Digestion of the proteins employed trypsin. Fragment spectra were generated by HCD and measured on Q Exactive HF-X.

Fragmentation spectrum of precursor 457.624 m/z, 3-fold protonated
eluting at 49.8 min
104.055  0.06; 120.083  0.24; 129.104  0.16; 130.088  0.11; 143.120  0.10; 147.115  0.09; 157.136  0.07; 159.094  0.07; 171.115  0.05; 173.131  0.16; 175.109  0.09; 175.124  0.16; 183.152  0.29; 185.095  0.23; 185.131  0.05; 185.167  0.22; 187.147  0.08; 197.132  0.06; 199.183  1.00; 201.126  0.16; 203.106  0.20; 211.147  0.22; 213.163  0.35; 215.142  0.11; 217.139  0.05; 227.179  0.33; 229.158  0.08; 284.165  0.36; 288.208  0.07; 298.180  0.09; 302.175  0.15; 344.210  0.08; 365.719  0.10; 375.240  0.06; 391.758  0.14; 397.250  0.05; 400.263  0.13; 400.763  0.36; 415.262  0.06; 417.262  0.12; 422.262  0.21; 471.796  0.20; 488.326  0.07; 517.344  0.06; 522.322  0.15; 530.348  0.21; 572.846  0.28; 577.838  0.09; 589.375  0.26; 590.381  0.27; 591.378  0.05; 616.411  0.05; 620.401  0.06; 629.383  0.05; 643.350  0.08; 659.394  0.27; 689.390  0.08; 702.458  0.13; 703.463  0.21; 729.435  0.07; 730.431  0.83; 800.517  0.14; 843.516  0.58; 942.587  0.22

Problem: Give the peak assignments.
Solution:
417.262 → y3
530.348 → y4
659.394 → y5
730.431 → y6
365.719 → y6++
843.516 → y7
422.262 → y7++
942.587 → y8
471.796 → y8++
522.322 → y9++
572.846 → y10++
629.383 → y11++
227.179 → b2
199.183 → a2
157.136 → internal-IA-CO
173.131 → internal-TV-CO
175.109 → internal-TT-CO
185.095 → internal-TT-H2O
185.131 → internal-IA
185.167 → internal-VI-CO
187.147 → internal-LT-CO
197.132 → internal-LT-H2O
201.126 → internal-TV
203.106 → internal-TT
213.163 → internal-VI
215.142 → internal-LT
284.165 → internal-TTV-H2O
302.175 → internal-TTV
415.262 → internal-LTTV

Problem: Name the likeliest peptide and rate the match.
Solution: LLTTVIAEINKR, confident

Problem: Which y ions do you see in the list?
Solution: y3, y4, y5, y6, y7, y8, y9, y10 and y11.

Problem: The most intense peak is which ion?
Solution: You are looking at a2 at m/z 199.183, which corresponds to the first 2 residues (LL), charge 1+, minus CO.

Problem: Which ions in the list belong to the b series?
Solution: b2.